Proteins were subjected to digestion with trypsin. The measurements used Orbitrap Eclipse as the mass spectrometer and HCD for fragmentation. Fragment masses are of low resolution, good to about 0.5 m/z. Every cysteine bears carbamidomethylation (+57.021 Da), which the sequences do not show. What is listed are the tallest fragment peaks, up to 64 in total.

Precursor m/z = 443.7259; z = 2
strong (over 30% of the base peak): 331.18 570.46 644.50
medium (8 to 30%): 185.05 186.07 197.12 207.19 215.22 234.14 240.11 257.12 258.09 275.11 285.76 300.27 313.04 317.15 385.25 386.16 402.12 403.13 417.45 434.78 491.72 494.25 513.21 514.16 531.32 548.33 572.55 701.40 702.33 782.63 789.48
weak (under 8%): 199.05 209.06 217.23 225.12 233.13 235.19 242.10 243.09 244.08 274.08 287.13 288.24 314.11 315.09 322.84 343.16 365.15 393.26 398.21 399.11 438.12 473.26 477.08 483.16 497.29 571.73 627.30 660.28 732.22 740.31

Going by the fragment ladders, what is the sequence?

The neutral mass calculated from the precursor m/z 443.7259 and charge 2+ is 885.437 Da.

y series, C-terminal end first, starting from the mass of water plus a proton (19.018):
y2 234.14: +215.12 = a gap that could be K/Q + S, or N + T
y3 331.18: +97.04 = P
y4 402.12: +70.94 = A
y5 473.26: +71.14 = A
y6 570.46: +97.20 = P
y7 701.40: +130.94 = M
Mass difference, last y ion to MH+: 185.04 = a gap that could be A + N, or G + K/Q

For the b series, read from the N-terminus and start from a proton (1.007):
b2 186.07: +185.06 = a gap that could be A + N, or G + K/Q
b3 317.15: +131.08 = M
b 740.31: +423.16 = a gap that this step does not resolve
From the last b ion up to MH+ less water: 128.12 = K/Q

b 740.31 plus y 234.14 differs from the neutral mass plus two protons by 87.00 = S

Reading, N- to C-terminus: [185.06]MPAAPS(K/Q) (unresolved stretches are given as masses).

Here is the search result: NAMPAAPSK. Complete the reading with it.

185.06 Da is NA, whose residues add up to 185.080.
Peptide mass: 885.438 Da (calculated).

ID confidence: almost certain
Fragment matches: 234.14 -> y2+ +SK | 331.18 -> y3+ +P | 402.12 -> y4+ +A | 473.26 -> y5+ +A | 570.46 -> y6+ +P | 285.76 -> y6++ | 701.40 -> y7+ +M | 186.07 -> b2+ +NA | 317.15 -> b3+ +M | 740.31 -> b8+ | 385.25 -> y4-NH3+ | 434.78 -> p-H2O++ | 702.33 -> y7+ iso1